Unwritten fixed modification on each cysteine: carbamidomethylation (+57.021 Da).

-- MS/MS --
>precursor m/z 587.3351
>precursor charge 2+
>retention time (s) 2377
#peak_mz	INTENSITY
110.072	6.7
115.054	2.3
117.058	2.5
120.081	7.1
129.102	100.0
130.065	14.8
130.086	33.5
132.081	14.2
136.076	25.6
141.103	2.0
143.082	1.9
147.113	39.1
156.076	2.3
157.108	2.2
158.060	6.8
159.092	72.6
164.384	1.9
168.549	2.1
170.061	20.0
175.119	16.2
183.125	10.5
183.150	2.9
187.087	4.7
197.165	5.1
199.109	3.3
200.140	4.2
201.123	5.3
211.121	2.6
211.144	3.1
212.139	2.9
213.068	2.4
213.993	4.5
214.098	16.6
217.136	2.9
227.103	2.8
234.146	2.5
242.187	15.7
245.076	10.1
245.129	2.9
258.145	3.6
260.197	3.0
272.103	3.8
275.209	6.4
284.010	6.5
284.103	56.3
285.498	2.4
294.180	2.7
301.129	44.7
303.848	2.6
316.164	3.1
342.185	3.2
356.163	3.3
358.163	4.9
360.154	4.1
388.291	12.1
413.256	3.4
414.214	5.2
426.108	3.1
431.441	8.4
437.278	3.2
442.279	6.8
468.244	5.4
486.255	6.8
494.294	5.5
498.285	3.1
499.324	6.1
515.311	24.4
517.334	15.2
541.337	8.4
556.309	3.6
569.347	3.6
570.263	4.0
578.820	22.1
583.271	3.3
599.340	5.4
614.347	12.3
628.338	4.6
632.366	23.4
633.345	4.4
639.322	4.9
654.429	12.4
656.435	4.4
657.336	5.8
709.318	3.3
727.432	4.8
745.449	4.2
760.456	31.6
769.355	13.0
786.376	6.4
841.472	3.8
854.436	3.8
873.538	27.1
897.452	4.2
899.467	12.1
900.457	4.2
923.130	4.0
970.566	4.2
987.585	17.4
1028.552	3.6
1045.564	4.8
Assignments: y1 147.113; y2 275.209; y3 388.291; y4 517.334; y5 632.366; y6 760.456; y7 873.538; y7^2+ 437.278; y8 987.585; y8^2+ 494.294; b2 301.129; b3 414.214; b5 657.336; b6 786.376; b7 899.467; y1-H2O 129.102; y1-NH3 130.086; y4-H2O 499.324; y5-H2O 614.347; y8-NH3 970.566; b2-NH3 284.103; b5-H2O 639.322; b6-NH3 769.355; prec-NH3^2+ 578.820; internal IK 242.187; internal DE 245.076; internal DEL 358.163; internal IKDE 486.255; immonium W 159.092
Possible sequences:
#1 WNIKDELKK (firm)
Modifications: none
Molecular formula: C54H88N14O15
Calculated mass: 1172.6554 Da
Mass error: +0.2 ppm
Share of listed intensity explained: 61%
Backbone bonds with an ion: 8 of 8
Protein: Poly [ADP-ribose] polymerase 1 (PARP1, P09874)
Residues: 246-254
Precursor neutral mass: 1172.656 Da

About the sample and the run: Sample origin: Homo sapiens. The fragmentation method was HCD.